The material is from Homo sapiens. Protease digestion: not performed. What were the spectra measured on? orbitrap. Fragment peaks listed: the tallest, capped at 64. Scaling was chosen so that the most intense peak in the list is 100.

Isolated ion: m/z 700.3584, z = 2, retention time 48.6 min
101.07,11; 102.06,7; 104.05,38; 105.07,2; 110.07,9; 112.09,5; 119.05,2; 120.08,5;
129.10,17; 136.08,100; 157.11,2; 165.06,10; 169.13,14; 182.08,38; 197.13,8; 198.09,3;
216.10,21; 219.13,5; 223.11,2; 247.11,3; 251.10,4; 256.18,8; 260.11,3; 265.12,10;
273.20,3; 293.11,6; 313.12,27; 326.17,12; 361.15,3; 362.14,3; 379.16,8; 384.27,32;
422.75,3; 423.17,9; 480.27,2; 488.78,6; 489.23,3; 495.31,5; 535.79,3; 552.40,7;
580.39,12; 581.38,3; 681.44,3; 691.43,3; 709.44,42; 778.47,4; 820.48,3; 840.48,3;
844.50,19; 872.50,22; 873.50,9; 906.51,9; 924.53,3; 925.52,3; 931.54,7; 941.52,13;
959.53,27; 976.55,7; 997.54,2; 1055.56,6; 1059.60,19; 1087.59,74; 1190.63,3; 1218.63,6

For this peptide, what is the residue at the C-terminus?
That is tyrosine (Y).

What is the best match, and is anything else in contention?
RVKPVEYSQMY
ID confidence: secure

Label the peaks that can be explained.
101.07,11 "immonium Q"; 102.06,7 "immonium E"; 104.05,38 "immonium M"; 105.07,2 "?"; 110.07,9 "?"; 112.09,5 "immonium R-NH3"; 119.05,2 "?"; 120.08,5 "?";
129.10,17 "?"; 136.08,100 "immonium Y"; 157.11,2 "?"; 165.06,10 "?"; 169.13,14 "int. PV-CO"; 182.08,38 "y1"; 197.13,8 "int. PV"; 198.09,3 "int. SQ-H2O";
216.10,21 "int. SQ"; 219.13,5 "?"; 223.11,2 "int. YS-CO"; 247.11,3 "?"; 251.10,4 "int. YS"; 256.18,8 "b2"; 260.11,3 "int. QM"; 265.12,10 "int. EY-CO";
273.20,3 "?"; 293.11,6 "int. EY"; 313.12,27 "y2"; 326.17,12 "int. PVE"; 361.15,3 "int. YSQ-H2O"; 362.14,3 "?"; 379.16,8 "int. YSQ"; 384.27,32 "b3";
422.75,3 "?"; 423.17,9 "y3-H2O"; 480.27,2 "b8^2"; 488.78,6 "?"; 489.23,3 "?"; 495.31,5 "?"; 535.79,3 "b9-NH3^2"; 552.40,7 "a5";
580.39,12 "b5"; 581.38,3 "?"; 681.44,3 "a6"; 691.43,3 "b6-H2O"; 709.44,42 "b6"; 778.47,4 "?"; 820.48,3 "?"; 840.48,3 "?";
844.50,19 "a7"; 872.50,22 "b7"; 873.50,9 "?"; 906.51,9 "?"; 924.53,3 "?"; 925.52,3 "?"; 931.54,7 "a8"; 941.52,13 "b8-H2O";
959.53,27 "b8"; 976.55,7 "?"; 997.54,2 "?"; 1055.56,6 "?"; 1059.60,19 "a9"; 1087.59,74 "b9"; 1190.63,3 "?"; 1218.63,6 "b10"

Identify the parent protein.
tRNA selenocysteine 1-associated protein 1 (TRNAU1AP, Q9NX07), residues 179 to 189.